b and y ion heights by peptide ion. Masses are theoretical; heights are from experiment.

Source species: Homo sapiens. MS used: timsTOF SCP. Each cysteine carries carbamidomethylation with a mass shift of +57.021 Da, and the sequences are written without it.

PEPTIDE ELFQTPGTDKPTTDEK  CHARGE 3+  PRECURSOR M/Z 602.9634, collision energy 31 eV
{276.1554, 92} y2, {390.2024, 55} b3, {546.2644, 38} y10++, {594.7908, 68} y11++, {645.3146, 64} y12++,
{690.3304, 61} y6, {782.8781, 100} y14++, {818.4254, 54} y7, {933.4524, 35} y8

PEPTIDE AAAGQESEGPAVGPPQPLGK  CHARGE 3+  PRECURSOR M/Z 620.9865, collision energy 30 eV
{368.7213, 100} y7++, {414.2711, 46} y4, {542.3297, 57} y5, {639.3824, 73} y6, {736.4352, 51} y7,
{793.4567, 44} y8, {898.3901, 81} b10, {969.4272, 37} b11, {1068.4956, 29} b12

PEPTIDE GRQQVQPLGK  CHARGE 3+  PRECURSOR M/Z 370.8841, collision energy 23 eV
{317.2183, 72} y3, {342.1884, 100} b3, {414.2711, 82} y4, {470.2470, 54} b4, {542.3297, 44} y5,
{569.3154, 66} b5, {641.3981, 42} y6, {769.4567, 73} y7

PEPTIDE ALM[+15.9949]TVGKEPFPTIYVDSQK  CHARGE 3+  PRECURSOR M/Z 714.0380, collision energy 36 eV
{332.1638, 14} b3, {362.2034, 61} y3, {423.7231, 52} b8++, {433.2115, 14} b4, {472.2495, 55} b9++,
{477.2303, 58} y4, {525.7769, 33} y9++, {532.2800, 29} b5, {576.2988, 68} y5, {599.3112, 51} y10++,
{647.8375, 100} y11++, {717.3964, 44} b7, {739.3621, 40} y6, {776.4063, 41} y13++, {804.9171, 60} y14++,
{846.4390, 26} b8, {852.4462, 6} y7, {904.9751, 87} y16++, {953.4938, 51} y8, {1050.5466, 50} y9,
{1090.5602, 58} b10, {1197.6150, 43} y10

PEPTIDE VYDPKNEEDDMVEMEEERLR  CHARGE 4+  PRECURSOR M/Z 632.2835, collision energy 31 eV
{263.1390, 44} b2, {288.2030, 36} y2, {378.1660, 61} b3, {481.7398, 67} y7++, {545.7380, 67} b9++,
{546.2611, 100} y8++, {595.7953, 64} y9++, {603.2515, 34} b10++, {661.3156, 47} y10++, {717.3566, 46} b6,
{718.8290, 86} y11++, {776.3425, 40} y12++, {905.3851, 44} y14++, {962.4066, 59} y15++, {1205.4957, 54} b10

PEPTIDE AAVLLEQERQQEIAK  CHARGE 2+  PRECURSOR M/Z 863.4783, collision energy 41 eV
{218.1499, 100} y2, {242.1499, 61} b3, {331.2340, 88} y3, {588.3351, 41} y5, {597.3607, 57} b6,
{716.3937, 45} y6, {725.4192, 85} b7, {854.4618, 10} b8, {872.4948, 46} y7, {1001.5374, 42} y8,
{1138.6215, 18} b10, {1258.6385, 60} y10

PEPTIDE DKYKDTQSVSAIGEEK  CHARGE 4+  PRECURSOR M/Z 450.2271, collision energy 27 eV
{276.1554, 50} y2, {405.1980, 38} y3, {407.1925, 44} b3, {462.2195, 58} y4, {533.2642, 100} b9++,
{535.2875, 21} b4, {575.3035, 28} y5, {612.2988, 76} b11++, {650.3144, 37} b5, {733.3727, 17} y7,
{879.4207, 53} b7, {1065.5211, 20} b9